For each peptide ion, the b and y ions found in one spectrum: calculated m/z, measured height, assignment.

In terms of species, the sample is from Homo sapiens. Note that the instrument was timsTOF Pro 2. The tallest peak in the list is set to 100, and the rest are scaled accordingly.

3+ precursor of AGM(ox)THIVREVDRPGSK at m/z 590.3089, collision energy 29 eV
-----
272.664, 57 = y5^2
276.101, 17 = b3
441.734, 90 = b8^2
514.208, 55 = b5
544.320, 53 = y5
571.817, 100 = y10^2
628.359, 89 = y11^2
696.889, 80 = y12^2
747.413, 56 = y13^2
820.930, 53 = y14^2
887.458, 30 = y8
-----

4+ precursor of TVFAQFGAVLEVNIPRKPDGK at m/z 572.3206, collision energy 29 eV
-----
416.214, 91 = y4
512.799, 96 = y9^2
562.333, 51 = y10^2
626.854, 65 = y11^2
683.396, 96 = y12^2
797.463, 81 = y7
822.414, 100 = b8
-----

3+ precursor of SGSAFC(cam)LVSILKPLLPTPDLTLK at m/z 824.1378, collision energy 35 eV
-----
442.758, 94 = y8^2
450.198, 62 = b5
604.368, 85 = y11^2
610.229, 17 = b6
632.342, 73 = b12^2
686.408, 17 = y6
723.313, 30 = b7
793.952, 100 = b15^2
822.381, 75 = b8
825.016, 64 = y15^2
874.550, 86 = y16^2
884.509, 62 = y8
997.593, 22 = y9
1011.108, 58 = y18^2
1084.642, 80 = y19^2
1120.160, 64 = y20^2
1135.582, 32 = b11
1207.730, 56 = y11
-----

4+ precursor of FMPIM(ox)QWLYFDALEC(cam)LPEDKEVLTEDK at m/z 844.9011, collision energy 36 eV
-----
303.161, 66 = y5^2
391.182, 88 = y3
764.347, 39 = b6
788.382, 100 = y13^2
852.903, 42 = y14^2
909.445, 66 = y15^2
944.964, 55 = y16^2
950.426, 44 = b7
1002.478, 68 = y17^2
1063.510, 16 = b8
1076.012, 78 = y18^2
1157.543, 59 = y19^2
1302.642, 66 = y11
-----

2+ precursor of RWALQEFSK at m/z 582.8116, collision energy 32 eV
-----
381.213, 24 = y3
414.225, 41 = b3
510.256, 32 = y4
527.309, 33 = b4
638.314, 21 = y5
655.367, 53 = b5
751.398, 16 = y6
784.410, 100 = b6
931.478, 37 = b7
1008.515, 21 = y8
1018.510, 22 = b8
-----

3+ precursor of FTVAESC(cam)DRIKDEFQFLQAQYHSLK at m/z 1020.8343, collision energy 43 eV
-----
249.123, 83 = b2
484.288, 69 = y4
548.271, 51 = b5
647.351, 66 = y5
910.361, 53 = b8
913.923, 100 = b15^2
974.505, 22 = y8
998.020, 97 = y16^2
1043.999, 68 = b17^2
1076.071, 81 = y17^2
1087.589, 74 = y9
1133.584, 80 = y18^2
1143.547, 53 = b19^2
1207.576, 81 = b20^2
1234.658, 49 = y10
1357.637, 53 = b22^2
1551.711, 46 = b13
-----

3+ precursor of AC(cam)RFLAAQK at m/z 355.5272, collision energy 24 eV
-----
346.208, 58 = y3
388.176, 100 = b3
417.246, 37 = y4
417.253, 48 = y7^2
497.269, 56 = y8^2
530.330, 71 = y5
535.245, 53 = b4
648.329, 42 = b5
719.366, 49 = b6
790.403, 32 = b7
-----

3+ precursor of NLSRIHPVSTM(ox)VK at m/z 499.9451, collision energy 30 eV
-----
246.181, 24 = y2
361.209, 32 = b6^2
389.212, 47 = y7^2
393.217, 31 = y3
409.735, 23 = b7^2
457.742, 29 = y8^2
459.269, 54 = b8^2
471.267, 39 = b4
494.264, 28 = y4
502.785, 50 = b9^2
553.309, 30 = b10^2
581.296, 44 = y5
584.351, 28 = b5
626.827, 33 = b11^2
635.850, 20 = y11^2
680.365, 47 = y6
692.392, 31 = y12^2
721.410, 100 = b6
777.417, 31 = y7
818.463, 22 = b7
914.476, 20 = y8
917.532, 13 = b8
1105.611, 19 = b10
-----

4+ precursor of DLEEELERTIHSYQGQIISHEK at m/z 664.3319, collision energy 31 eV
-----
500.246, 52 = y4
613.330, 78 = y5
683.336, 79 = b11^2
726.414, 48 = y6
900.924, 71 = b15^2
911.495, 68 = y8
964.953, 100 = b16^2
1021.495, 75 = b17^2
1289.648, 71 = y11
-----

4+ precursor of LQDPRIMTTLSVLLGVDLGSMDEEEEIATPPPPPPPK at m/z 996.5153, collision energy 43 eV
-----
242.150, 100 = b2
244.166, 17 = y2
341.218, 57 = y3
413.745, 74 = y8^2
438.271, 35 = y4
499.787, 58 = y10^2
535.324, 61 = y5
556.329, 40 = y11^2
628.837, 25 = b11^2
632.377, 55 = y6
678.371, 47 = b12^2
729.429, 76 = y7
734.913, 70 = b13^2
791.455, 25 = b14^2
819.966, 39 = b15^2
826.482, 44 = y8
854.455, 6 = b7
871.928, 60 = y16^2
927.014, 61 = b17^2
927.530, 41 = y9
983.556, 61 = b18^2
998.567, 30 = y10
1012.066, 57 = b19^2
1055.583, 50 = b20^2
1066.017, 46 = y20^2
1111.651, 27 = y11
1240.694, 29 = y12
1256.667, 34 = b11
1258.117, 25 = y24^2
1355.735, 28 = b12
1436.701, 37 = b26^2
1468.819, 34 = b13
1581.903, 36 = b14
-----

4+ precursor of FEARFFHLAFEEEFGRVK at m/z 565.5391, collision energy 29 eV
-----
277.118, 16 = b2
303.690, 23 = y5^2
348.155, 11 = b3
368.211, 18 = y6^2
402.282, 12 = y3
432.732, 12 = y7^2
459.304, 97 = y4
468.230, 80 = b7^2
497.254, 18 = y8^2
504.257, 17 = b4
524.772, 35 = b8^2
560.290, 75 = b9^2
570.788, 40 = y9^2
606.306, 36 = y10^2
606.372, 100 = y5
633.825, 48 = b10^2
651.325, 27 = b5
662.848, 19 = y11^2
698.346, 92 = b11^2
731.378, 24 = y12^2
735.415, 53 = y6
762.867, 36 = b12^2
798.393, 26 = b6
827.388, 25 = b13^2
864.457, 19 = y7
935.452, 57 = b7
993.500, 7 = y8
1048.536, 14 = b8
1119.573, 18 = b9
1140.568, 8 = y9
1211.605, 7 = y10
1266.642, 3 = b10
-----